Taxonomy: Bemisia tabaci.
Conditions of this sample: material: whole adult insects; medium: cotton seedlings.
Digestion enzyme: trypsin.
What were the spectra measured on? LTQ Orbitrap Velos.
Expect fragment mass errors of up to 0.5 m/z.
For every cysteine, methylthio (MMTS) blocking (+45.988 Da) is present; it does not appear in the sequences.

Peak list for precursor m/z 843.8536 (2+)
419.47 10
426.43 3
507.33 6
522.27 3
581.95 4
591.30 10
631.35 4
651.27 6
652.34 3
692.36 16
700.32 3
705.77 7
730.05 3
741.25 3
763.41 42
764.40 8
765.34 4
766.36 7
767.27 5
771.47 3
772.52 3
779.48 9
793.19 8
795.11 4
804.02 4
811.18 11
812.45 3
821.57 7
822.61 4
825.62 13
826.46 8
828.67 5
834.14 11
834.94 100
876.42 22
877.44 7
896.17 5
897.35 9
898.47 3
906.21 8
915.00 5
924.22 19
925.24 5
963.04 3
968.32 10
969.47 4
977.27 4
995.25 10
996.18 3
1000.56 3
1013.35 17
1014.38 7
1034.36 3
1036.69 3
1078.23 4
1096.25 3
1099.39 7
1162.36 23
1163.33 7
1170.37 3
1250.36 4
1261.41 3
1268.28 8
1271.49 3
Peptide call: EFCVCHLATGDMLR
Conf.: very high, 99%
Modifications: only the fixed ones
Formula: C69H111N19O20S5
Calculated mass: 1685.6856 Da
Precursor error: +4.2 ppm
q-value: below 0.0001
From protein: Adenylate kinase (Ak2, A0A9P0AIY4)
Residues: 40-53
Taxon: Bemisia tabaci
Observed mass: 1685.693 Da
Labelled peaks:
419.47	y3
591.30	y5
692.36	y6
763.41	y7
764.40	y7 iso1
779.48	y13^2
793.19	b6-18
811.18	b6
834.94	p-18^2
876.42	y8
877.44	y8 iso1
906.21	b7-18
924.22	b7
925.24	b7 iso1
977.27	b8-18
995.25	b8
996.18	b8 iso1
1013.35	y9
1014.38	y9 iso1
1096.25	b9
1162.36	y10
1163.33	y10 iso1
1250.36	b11-18
1261.41	y11
1268.28	b11